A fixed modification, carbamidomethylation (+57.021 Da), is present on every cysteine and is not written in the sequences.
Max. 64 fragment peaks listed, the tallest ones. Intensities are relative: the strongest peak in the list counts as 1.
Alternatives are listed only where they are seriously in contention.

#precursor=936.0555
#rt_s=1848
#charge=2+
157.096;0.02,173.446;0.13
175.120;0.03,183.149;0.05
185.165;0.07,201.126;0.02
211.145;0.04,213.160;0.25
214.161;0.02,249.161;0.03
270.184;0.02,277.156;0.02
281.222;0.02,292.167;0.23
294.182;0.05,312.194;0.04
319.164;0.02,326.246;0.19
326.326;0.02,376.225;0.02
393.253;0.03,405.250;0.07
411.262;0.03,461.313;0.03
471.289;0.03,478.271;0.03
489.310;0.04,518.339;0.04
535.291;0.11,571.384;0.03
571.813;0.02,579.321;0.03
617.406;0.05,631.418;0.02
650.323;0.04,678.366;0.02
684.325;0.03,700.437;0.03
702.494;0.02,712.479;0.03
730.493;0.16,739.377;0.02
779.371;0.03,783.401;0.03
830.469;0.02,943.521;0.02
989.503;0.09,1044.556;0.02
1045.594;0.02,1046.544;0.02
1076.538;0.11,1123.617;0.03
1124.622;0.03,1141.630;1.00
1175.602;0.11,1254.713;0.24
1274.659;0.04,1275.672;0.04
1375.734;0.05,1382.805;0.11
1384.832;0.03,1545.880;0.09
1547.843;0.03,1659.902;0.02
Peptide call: VLIYKIPTNEELVIAR
Match confidence: 99%
PTMs: none
Theoretical neutral mass: 1870.0928 Da
Precursor mass error: +2.0 ppm
Backbone bonds with an ion: 8 of 15
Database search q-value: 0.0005
From protein: Acetate kinase (ackA, Q8RED7)
Protein's organism: Fusobacterium nucleatum
Peak annotations: y1 +R (175.12), y6 (700.44), y8 +NE (943.52), y10 +PT (1141.63), y11 +I (1254.71), y12 +K (1382.81), y13 +Y (1545.88), b2 +VL (213.16), b3 +I (326.25), b4 +Y (489.31), b5 +K (617.41), b6 +I (730.49), y10-18 (1123.62), b6-18 (712.48), a2 (185.17), a4 (461.31), a6 (702.49), int(IP-28) (183.15), int(IP) (211.15), int(IY-28) (249.16), int(IY) (277.16), int(YK) (292.17), int(IPT-18) (294.18), int(IPT) (312.19), int(IYK) (405.25), int(LIYK) (518.34), int(PTNEEL) (684.33), y10-18 isotope (1124.62)

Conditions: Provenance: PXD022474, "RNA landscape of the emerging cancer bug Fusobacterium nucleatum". The sample was taken from Fusobacterium nucleatum subsp. nucleatum ATCC 23726. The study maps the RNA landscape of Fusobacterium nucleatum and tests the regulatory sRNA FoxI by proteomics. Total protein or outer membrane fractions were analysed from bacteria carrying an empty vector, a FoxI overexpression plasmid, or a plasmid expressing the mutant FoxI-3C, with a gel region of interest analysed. Experimental condition: strain: ATCC 23726. Proteolytic enzyme: trypsin. Fragmentation: HCD; instrument: Orbitrap Fusion.